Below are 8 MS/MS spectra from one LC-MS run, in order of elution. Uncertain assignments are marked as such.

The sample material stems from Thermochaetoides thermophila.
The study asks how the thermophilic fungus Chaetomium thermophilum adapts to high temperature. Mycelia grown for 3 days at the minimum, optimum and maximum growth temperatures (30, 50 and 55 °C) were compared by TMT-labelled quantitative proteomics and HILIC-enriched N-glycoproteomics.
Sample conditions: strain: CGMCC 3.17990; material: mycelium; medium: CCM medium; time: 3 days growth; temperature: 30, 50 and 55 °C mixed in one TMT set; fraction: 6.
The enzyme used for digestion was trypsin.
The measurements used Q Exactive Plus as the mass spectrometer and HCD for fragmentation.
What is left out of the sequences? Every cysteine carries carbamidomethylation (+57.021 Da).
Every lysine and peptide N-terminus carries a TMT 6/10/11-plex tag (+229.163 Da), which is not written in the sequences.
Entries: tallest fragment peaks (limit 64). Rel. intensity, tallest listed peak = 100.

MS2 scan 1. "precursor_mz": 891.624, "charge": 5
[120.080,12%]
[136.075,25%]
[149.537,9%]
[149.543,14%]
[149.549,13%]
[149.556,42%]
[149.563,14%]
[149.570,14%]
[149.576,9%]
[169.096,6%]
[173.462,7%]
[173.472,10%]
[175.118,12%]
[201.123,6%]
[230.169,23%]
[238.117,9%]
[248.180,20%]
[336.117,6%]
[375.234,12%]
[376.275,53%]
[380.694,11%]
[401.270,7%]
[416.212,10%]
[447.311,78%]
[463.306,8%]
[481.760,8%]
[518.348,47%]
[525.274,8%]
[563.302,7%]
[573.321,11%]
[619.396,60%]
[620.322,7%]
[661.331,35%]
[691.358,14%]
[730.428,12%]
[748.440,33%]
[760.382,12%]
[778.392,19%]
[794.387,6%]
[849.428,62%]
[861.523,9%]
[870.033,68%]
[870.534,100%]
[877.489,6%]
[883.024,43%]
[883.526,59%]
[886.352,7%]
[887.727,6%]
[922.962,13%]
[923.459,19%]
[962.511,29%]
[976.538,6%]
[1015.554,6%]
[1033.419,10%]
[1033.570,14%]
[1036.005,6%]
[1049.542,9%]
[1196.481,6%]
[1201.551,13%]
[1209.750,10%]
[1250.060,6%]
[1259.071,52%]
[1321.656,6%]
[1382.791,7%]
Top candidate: GFEGASAISSNAYFGRPESEDDPASAALDDYGDLETAAK picked at isotope +1
ID confidence: 99%
Matched intensity: 52%
Bond coverage: 19 of 38
Observed mass: 4453.084 Da (M+1 peak)
Residues the ladder does not order: G1-E3, S10-A12, Y13-R16, P17-E18, S19-D21, P23-Y31, G32-D33
Annotation: 376.275 (y1) | 447.311 (y2) | 518.348 (y3) | 619.396 (y4) | 748.440 (y5) | 861.523 (y6) | 1033.570 (y8) | 563.302 (b3) | 620.322 (b4) | 691.358 (b5) | 778.392 (b6) | 849.428 (b7) | 962.511 (b8) | 1049.542 (b9) | 1321.656 (b12) | 922.962 (b16 2+) | 1036.005 (b18 2+) | 1201.551 (b21 2+) | 1259.071 (b22 2+) | 730.428 (y5-H2O) | 1015.554 (y8-H2O) | 760.382 (b6-H2O) | 1250.060 (b22-H2O 2+) | 169.096 (int PA) | 201.123 (int IS) | 336.117 (int DYG) | 120.080 (immonium F) | 136.075 (immonium Y) | 230.169 (whole tag) | 923.459 (b16 2+ isotope)

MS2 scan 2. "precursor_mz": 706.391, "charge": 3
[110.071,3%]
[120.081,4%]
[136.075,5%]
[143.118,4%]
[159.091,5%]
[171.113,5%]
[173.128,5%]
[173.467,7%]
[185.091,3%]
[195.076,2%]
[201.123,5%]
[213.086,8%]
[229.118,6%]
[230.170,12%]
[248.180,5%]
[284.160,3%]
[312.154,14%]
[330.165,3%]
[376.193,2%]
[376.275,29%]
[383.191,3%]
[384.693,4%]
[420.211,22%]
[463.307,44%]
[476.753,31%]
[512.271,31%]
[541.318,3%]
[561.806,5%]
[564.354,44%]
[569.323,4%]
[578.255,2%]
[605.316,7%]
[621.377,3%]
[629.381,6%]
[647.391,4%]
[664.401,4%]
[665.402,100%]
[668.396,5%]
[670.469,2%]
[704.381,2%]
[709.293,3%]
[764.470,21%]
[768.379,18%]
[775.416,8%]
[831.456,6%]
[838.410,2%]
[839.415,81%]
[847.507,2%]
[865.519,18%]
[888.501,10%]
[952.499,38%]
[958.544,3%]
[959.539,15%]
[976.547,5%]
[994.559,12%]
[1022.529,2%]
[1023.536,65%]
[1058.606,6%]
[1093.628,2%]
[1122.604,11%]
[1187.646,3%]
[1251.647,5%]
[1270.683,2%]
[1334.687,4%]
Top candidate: M[Oxidation]LDYALAVETVTTSK picked at isotope +1
ID confidence: 99%
Matched intensity: 77%
Bond coverage: 12 of 14
Observed mass: 2116.151 Da (M+1 peak)
Residues the ladder does not order: M1-D3
Annotation: 376.275 (y1) | 463.307 (y2) | 564.354 (y3) | 665.402 (y4) | 764.470 (y5) | 865.519 (y6) | 994.559 (y7) | 1093.628 (y8) | 605.316 (b3) | 768.379 (b4) | 839.415 (b5) | 952.499 (b6) | 1023.536 (b7) | 1122.604 (b8) | 1251.647 (b9) | 647.391 (y4-H2O) | 847.507 (y6-H2O) | 976.547 (y7-H2O) | 541.318 (b3-CH4SO) | 704.381 (b4-CH4SO) | 775.416 (b5-CH4SO) | 888.501 (b6-CH4SO) | 959.539 (b7-CH4SO) | 1058.606 (b8-CH4SO) | 1187.646 (b9-CH4SO) | 1334.687 (b10-H2O) | 143.118 (int AV-CO) | 171.113 (int AV) | 173.128 (int TV-CO) | 201.123 (int TV) | 229.118 (int LD) | 312.154 (int VET-H2O) | 330.165 (int VET) | 136.075 (immonium Y) | 230.170 (whole tag)

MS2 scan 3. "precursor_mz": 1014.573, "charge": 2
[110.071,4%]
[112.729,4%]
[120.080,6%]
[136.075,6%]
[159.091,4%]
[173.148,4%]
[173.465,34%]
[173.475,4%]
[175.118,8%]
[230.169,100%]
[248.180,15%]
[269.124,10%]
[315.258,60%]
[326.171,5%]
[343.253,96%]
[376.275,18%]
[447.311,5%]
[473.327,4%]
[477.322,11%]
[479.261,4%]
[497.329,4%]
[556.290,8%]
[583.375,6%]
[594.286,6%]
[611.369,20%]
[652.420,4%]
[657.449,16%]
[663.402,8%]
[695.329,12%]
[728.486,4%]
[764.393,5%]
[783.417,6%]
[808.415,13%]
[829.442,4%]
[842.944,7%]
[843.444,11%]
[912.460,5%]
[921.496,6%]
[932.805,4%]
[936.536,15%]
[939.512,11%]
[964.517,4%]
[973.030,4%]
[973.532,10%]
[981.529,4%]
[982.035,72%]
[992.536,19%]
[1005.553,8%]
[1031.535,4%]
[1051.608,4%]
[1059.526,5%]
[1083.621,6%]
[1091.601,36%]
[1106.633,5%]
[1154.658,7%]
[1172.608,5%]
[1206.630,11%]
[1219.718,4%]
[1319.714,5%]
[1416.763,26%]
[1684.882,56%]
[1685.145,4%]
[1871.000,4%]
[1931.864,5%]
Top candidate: IPGNPLDVAILGTSSSTR picked at isotope +1
ID confidence: 99%
Matched intensity: 63%
Bond coverage: 11 of 17
Observed mass: 2027.131 Da (M+1 peak)
Residues the ladder does not order: P2-G3, G12-T17
Annotation: 175.118 (y1) | 695.329 (y7) | 808.415 (y8) | 921.496 (y9) | 992.536 (y10) | 1091.601 (y11) | 1206.630 (y12) | 1319.714 (y13) | 1416.763 (y14) | 1684.882 (y17) | 842.944 (y17 2+) | 343.253 (b1) | 497.329 (b3) | 611.369 (b4) | 936.536 (b7) | 1106.633 (b9) | 1219.718 (b10) | 315.258 (a1) | 583.375 (a4) | 1005.553 (precursor-NH3 2+) | 269.124 (int PGN) | 326.171 (int PLD) | 479.261 (int PGNPL) | 594.286 (int PGNPLD) | 230.169 (whole tag) | 843.444 (y17 2+ isotope)

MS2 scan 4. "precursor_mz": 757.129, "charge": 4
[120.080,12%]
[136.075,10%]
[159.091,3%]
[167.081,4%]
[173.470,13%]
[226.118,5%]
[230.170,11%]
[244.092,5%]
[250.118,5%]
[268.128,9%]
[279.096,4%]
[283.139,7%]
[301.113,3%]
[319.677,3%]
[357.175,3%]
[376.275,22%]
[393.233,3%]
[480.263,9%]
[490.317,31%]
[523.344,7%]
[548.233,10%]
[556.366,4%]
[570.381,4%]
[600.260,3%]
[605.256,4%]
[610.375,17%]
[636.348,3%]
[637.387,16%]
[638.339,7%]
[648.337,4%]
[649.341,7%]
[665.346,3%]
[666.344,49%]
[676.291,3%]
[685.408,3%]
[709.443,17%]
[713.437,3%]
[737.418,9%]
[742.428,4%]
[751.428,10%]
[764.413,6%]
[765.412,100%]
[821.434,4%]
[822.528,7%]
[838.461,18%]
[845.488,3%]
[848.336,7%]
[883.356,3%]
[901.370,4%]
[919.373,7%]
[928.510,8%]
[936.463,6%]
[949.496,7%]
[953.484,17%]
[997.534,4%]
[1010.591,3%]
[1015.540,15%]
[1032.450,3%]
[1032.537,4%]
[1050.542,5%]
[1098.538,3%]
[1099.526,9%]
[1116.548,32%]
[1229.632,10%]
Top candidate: YSWVPSTFN[Deamidated]GAGDALIYDSNFNK
ID confidence: 90%
Matched intensity: 68%
Bond coverage: 14 of 22
Observed mass: 3024.487 Da
Residues the ladder does not order: P5-S6, F8-L15
Annotation: 376.275 (y1) | 490.317 (y2) | 637.387 (y3) | 751.428 (y4) | 838.461 (y5) | 953.484 (y6) | 1116.548 (y7) | 1229.632 (y8) | 393.233 (b1) | 480.263 (b2) | 666.344 (b3) | 765.412 (b4) | 949.496 (b6) | 1050.542 (b7) | 821.434 (y5-NH3) | 936.463 (y6-NH3) | 1098.538 (y7-H2O) | 1099.526 (y7-NH3) | 648.337 (b3-H2O) | 1032.537 (b7-H2O) | 737.418 (a4) | 244.092 (int N[Deamidated]GA) | 279.096 (int YD) | 301.113 (int N[Deamidated]GAG) | 357.175 (int GDAL) | 548.233 (int PSTFN[Deamidated]) | 605.256 (int PSTFN[Deamidated]G) | 120.080 (immonium F) | 136.075 (immonium Y) | 159.091 (immonium W) | 230.170 (whole tag)

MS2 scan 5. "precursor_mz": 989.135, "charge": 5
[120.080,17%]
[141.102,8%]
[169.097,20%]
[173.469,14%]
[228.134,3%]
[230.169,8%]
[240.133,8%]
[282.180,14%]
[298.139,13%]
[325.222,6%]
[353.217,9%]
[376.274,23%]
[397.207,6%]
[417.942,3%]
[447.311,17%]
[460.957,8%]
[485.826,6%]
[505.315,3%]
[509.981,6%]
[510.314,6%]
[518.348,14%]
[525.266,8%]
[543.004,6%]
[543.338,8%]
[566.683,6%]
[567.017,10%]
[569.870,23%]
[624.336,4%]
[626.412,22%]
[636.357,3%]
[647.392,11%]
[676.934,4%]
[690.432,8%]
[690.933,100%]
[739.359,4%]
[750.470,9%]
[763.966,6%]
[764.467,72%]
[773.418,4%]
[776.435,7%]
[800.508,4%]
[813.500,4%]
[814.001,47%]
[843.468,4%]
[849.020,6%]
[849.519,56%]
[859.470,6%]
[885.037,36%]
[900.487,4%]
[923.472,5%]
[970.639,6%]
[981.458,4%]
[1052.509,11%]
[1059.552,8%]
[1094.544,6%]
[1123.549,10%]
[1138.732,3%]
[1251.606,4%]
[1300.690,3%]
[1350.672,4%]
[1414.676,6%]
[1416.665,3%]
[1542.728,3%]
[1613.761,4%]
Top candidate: KLVGNPALEFVAAPALAPAEVQVDQN[Deamidated]LLAQYQAEM[Oxidation]EEAAK
ID confidence: 35%
Also possible: KLVGNPALEFVAAPALAPAEVQVDQNLLAQYQAEM[Oxidation]EEAAK picked at isotope +1 35%; KLVGNPALEFVAAPALAPAEVQVDQ[Deamidated]NLLAQYQAEM[Oxidation]EEAAK 10%; KLVGNPALEFVAAPALAPAEVQ[Deamidated]VDQNLLAQYQAEM[Oxidation]EEAAK 10%
Observed mass: 4940.639 Da
Annotation for the first candidate: 376.274 (y1) | 447.311 (y2) | 518.348 (y3) | 647.392 (y4) | 776.435 (y5) | 923.472 (y6) | 1052.509 (y7) | 1123.549 (y8) | 1251.606 (y9) | 1414.676 (y10) | 1542.728 (y11) | 1613.761 (y12) | 970.639 (b5) | 485.826 (b5 2+) | 1138.732 (b7) | 569.870 (b7 2+) | 626.412 (b8 2+) | 690.933 (b9 2+) | 764.467 (b10 2+) | 814.001 (b11 2+) | 849.519 (b12 2+) | 885.037 (b13 2+) | 859.470 (y6-CH4SO) | 1059.552 (y8-CH4SO) | 1350.672 (y10-CH4SO) | 141.102 (int PA-CO) | 169.097 (int PA) | 228.134 (int VQ) | 240.133 (int AAP) | 282.180 (int PAL) | 298.139 (int PAE) | 353.217 (int APAL) | 397.207 (int PAEV) | 525.266 (int PAEVQ) | 624.336 (int PAEVQV) | 120.080 (immonium F) | 230.169 (whole tag)

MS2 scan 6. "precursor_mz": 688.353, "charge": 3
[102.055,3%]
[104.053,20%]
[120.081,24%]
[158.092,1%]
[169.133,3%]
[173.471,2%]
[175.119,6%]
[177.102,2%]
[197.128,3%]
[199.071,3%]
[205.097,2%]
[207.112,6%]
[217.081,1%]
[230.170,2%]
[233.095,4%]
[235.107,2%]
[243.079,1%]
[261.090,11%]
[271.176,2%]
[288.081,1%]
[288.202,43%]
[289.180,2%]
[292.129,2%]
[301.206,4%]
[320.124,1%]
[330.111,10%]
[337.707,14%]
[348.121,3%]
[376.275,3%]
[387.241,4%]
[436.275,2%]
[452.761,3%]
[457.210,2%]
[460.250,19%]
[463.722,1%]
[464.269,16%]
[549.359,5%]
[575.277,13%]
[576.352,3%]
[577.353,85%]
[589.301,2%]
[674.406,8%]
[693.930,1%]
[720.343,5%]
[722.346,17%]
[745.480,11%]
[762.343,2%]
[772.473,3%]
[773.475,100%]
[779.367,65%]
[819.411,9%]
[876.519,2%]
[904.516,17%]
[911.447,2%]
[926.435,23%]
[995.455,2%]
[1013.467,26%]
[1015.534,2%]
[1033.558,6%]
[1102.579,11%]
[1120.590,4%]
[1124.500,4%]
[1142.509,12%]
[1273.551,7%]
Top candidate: AYLPVM[Oxidation]ESFGFN[Deamidated]GDLR picked at isotope +1
ID confidence: 90%
Matched intensity: 80%
Bond coverage: 14 of 15
Observed mass: 2062.037 Da (M+1 peak)
Residues the ladder does not order: G13-D14
Annotation: 175.119 (y1) | 288.202 (y2) | 460.250 (y4) | 575.277 (y5) | 722.346 (y6) | 779.367 (y7) | 926.435 (y8) | 463.722 (y8 2+) | 1013.467 (y9) | 1142.509 (y10) | 301.206 (b1) | 464.269 (b2) | 577.353 (b3) | 674.406 (b4) | 773.475 (b5) | 158.092 (y1-NH3) | 271.176 (y2-NH3) | 762.343 (y7-NH3) | 995.455 (y9-H2O) | 1124.500 (y10-H2O) | 436.275 (a2) | 549.359 (a3) | 745.480 (a5) | 169.133 (int PV-CO) | 177.102 (int FG-CO) | 197.128 (int PV) | 199.071 (int ES-H2O) | 205.097 (int FG) | 207.112 (int SF-CO) | 217.081 (int ES) | 235.107 (int SF) | 288.081 (int N[Deamidated]GD) | 292.129 (int SFG) | 320.124 (int GFN[Deamidated]) | 102.055 (immonium E) | 104.053 (immonium M) | 120.081 (immonium F) | 230.170 (whole tag)

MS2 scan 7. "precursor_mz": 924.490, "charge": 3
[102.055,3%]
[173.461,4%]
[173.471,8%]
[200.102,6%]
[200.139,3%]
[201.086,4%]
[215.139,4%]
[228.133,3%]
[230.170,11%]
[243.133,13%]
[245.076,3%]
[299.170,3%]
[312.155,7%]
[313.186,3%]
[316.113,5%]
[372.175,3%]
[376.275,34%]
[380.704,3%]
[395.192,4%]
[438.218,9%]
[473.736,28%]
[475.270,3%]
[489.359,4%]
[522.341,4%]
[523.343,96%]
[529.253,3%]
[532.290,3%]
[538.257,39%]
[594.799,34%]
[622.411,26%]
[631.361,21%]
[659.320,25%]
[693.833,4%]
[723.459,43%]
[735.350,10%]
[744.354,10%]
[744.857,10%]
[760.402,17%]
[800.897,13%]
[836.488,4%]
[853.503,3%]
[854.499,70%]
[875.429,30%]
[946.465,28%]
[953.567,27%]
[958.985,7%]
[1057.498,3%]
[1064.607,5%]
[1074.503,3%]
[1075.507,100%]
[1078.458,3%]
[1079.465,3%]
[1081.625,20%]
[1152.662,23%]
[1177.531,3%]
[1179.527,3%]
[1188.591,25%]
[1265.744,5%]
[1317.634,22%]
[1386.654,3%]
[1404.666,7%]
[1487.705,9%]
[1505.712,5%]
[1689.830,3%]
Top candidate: SGTGVEDAELESTLAQVMTVFK picked at isotope +1
ID confidence: 99%
Matched intensity: 74%
Bond coverage: 19 of 21
Observed mass: 2770.448 Da (M+1 peak)
Residues the ladder does not order: S1-T3
Annotation: 376.275 (y1) | 523.343 (y2) | 622.411 (y3) | 723.459 (y4) | 854.499 (y5) | 953.567 (y6) | 1081.625 (y7) | 1152.662 (y8) | 1265.744 (y9) | 475.270 (b3) | 532.290 (b4) | 631.361 (b5) | 760.402 (b6) | 875.429 (b7) | 946.465 (b8) | 1075.507 (b9) | 1188.591 (b10) | 1317.634 (b11) | 1404.666 (b12) | 1505.712 (b13) | 1689.830 (b15) | 836.488 (y5-H2O) | 1064.607 (y7-NH3) | 1057.498 (b9-H2O) | 1386.654 (b12-H2O) | 1487.705 (b13-H2O) | 200.102 (int AQ) | 200.139 (int QV-CO) | 201.086 (int AE) | 215.139 (int TL) | 228.133 (int QV) | 243.133 (int EL) | 245.076 (int ED) | 299.170 (int AQV) | 313.186 (int LAQ) | 316.113 (int EDA) | 372.175 (int ELE) | 102.055 (immonium E) | 230.170 (whole tag)

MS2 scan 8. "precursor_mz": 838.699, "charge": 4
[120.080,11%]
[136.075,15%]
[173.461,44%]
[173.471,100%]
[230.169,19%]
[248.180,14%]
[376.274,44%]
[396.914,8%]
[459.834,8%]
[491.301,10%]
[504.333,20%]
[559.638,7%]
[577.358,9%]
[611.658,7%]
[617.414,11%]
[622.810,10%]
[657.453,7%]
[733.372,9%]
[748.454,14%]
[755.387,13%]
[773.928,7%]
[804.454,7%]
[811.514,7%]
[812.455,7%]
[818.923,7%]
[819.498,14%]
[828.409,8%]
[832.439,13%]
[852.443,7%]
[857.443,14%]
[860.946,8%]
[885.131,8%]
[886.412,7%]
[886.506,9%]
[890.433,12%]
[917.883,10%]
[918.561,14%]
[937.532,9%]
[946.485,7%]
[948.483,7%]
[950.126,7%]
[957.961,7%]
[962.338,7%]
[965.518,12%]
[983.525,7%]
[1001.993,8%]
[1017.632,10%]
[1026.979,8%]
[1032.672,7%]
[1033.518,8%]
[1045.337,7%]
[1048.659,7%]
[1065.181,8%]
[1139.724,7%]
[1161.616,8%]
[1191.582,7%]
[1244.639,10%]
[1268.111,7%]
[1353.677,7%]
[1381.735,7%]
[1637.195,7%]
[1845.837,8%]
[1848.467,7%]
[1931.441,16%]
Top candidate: INEM[Oxidation]VNSGTAEIADVEITQAVVAMLQK picked at isotope +3
ID confidence: 85%
Matched intensity: 25%
Bond coverage: 12 of 26
Observed mass: 3350.767 Da (M+3 peak)
Residues the ladder does not order: I1-M4, G8-T9, A10-A20
Annotation: 376.274 (y1) | 504.333 (y2) | 617.414 (y3) | 748.454 (y4) | 819.498 (y5) | 918.561 (y6) | 1017.632 (y7) | 733.372 (b4) | 832.439 (b5) | 946.485 (b6) | 1033.518 (b7) | 1191.582 (b9) | 230.169 (whole tag)